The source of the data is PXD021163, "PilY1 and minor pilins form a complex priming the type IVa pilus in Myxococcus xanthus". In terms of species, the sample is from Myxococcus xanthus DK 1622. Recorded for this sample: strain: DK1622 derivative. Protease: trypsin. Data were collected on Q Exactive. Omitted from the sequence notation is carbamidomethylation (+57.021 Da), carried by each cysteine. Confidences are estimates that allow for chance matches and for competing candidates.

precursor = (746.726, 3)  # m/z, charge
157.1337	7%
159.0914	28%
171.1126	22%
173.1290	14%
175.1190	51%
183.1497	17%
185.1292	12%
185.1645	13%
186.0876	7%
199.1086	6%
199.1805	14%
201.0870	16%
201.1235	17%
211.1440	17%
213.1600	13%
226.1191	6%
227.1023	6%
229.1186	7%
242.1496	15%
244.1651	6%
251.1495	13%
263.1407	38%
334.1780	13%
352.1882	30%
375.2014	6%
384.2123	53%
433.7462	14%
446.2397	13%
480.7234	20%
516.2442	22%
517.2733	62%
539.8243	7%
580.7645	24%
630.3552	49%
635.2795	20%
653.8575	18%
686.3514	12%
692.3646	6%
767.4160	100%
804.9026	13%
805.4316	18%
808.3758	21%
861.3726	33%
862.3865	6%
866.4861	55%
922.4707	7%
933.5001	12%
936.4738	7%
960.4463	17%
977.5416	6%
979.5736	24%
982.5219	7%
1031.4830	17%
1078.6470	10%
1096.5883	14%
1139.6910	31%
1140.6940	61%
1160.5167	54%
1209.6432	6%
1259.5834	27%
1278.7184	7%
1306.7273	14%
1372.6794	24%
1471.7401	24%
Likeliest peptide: ARYDEPEVAEVLVHLAAAER (confidence 99%)
Modifications: none
Formula: C98H156N28O32
Monoisotopic mass: 2237.1440 Da
Bonds covered: 13 of 19
Protein match: Adventurous gliding motility protein (MXAN_2915, Q1D897)
Protein positions: 622-641
Measured neutral mass: 2237.156 Da
Residues whose order the peaks leave open: A1-E5, P6-E7, A18-E19
Interpreted peaks: y7 (767.4160) | y5 (517.2733) | y8 (866.4861) | b10 (1160.5167) | y7 2+ (384.2123) | y1 (175.1190) | y6 (630.3552) | b7 (861.3726) | b11 (1259.5834) | y9 (979.5736) | b10 2+ (580.7645) | b13 (1471.7401) | b12 (1372.6794) | int VA (171.1126) | b9 2+ (516.2442) | b5 (635.2795) | b8 2+ (480.7234) | b8 (960.4463) | int EV-CO (201.1235) | b9 (1031.4830) | int AE (201.0870) | y8 2+ (433.7462) | int VL-CO (185.1645) | int HL (251.1495) | int VL (213.1600) | b14 2+ (804.9026) | y4 (446.2397) | int LA (185.1292) | y10 (1078.6470) | int EV (229.1186) | y10 2+ (539.8243) | y12 (1278.7184) | int LA-CO (157.1337) | int EP (227.1023) | y3 (375.2014) | int EP-CO (199.1086)